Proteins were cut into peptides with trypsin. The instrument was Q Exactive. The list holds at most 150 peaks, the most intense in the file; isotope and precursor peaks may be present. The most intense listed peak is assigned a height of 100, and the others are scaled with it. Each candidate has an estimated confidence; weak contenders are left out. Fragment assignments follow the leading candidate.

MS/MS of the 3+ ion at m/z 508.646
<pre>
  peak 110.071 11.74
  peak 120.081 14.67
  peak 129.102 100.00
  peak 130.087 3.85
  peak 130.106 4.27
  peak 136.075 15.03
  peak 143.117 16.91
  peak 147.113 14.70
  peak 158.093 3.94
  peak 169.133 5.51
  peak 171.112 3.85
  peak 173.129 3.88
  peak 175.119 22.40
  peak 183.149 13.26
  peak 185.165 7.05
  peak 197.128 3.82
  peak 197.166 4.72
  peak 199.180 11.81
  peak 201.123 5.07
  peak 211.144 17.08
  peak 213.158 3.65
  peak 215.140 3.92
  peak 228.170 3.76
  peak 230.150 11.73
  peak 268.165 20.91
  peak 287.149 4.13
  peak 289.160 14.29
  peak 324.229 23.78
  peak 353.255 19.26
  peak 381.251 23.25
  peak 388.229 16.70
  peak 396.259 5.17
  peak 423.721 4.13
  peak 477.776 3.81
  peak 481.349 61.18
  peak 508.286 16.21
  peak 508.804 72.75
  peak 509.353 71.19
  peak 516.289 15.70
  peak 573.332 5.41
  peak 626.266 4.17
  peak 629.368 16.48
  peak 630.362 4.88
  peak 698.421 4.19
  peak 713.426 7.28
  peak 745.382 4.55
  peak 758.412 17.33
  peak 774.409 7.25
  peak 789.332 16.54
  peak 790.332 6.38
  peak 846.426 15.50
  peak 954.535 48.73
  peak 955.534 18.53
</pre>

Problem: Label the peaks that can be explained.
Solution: 158.093 y1-NH3 | 175.119 y1 | 211.144 b2-NH3 | 228.170 b2 | 289.160 y3 | 324.229 b3-NH3 | 388.229 y4 | 477.776 y9++ | 516.289 y5 | 629.368 y6 | 698.421 y13++ | 758.412 y7 | 954.535 y9 | 955.534 y9 M+1

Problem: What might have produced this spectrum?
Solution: KVLTKPVEIQVGGR
Estimated confidence: 99%

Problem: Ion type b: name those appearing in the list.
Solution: b2.

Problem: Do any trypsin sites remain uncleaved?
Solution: n = 1; after K1.